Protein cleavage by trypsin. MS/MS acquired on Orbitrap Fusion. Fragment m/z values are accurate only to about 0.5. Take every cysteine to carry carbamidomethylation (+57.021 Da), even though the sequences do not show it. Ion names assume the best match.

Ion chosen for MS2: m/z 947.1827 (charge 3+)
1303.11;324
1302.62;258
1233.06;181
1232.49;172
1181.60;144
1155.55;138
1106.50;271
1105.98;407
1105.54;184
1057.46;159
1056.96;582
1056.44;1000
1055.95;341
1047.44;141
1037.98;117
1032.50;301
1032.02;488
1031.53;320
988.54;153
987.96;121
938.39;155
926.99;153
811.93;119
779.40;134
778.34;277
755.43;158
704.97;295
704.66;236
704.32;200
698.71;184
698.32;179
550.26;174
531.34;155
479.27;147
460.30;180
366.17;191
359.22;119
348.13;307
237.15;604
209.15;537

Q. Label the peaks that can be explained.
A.
- 359.22: y3
- 460.30: y4
- 531.34: y5
- 988.54: y10
- 1032.02: y19++
- 1302.62: y24++
- 237.15: b2
- 366.17: b3
- 479.27: b4
- 550.26: b5
- 778.34: b7
- 811.93: b14++
- 926.99: b16++
- 1056.44: b19++
- 704.66: b19+++
- 1105.98: b20++
- 1155.55: b21++
- 348.13: b3-H2O
- 209.15: a2
- 1181.60: y22++ or b22-H2O++

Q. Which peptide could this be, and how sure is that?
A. HVEIALDHRPNIIIDDGSDVVATLVK
ID confidence: 99%

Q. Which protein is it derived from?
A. Adenosylhomocysteinase (ahcY, Q111K6), residues 117 to 142.

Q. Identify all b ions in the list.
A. b2, b3, b4, b5, b7, b14, b16, b19, b20 and b21.

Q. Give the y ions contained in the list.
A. y3, y4, y5, y10, y19 and y24.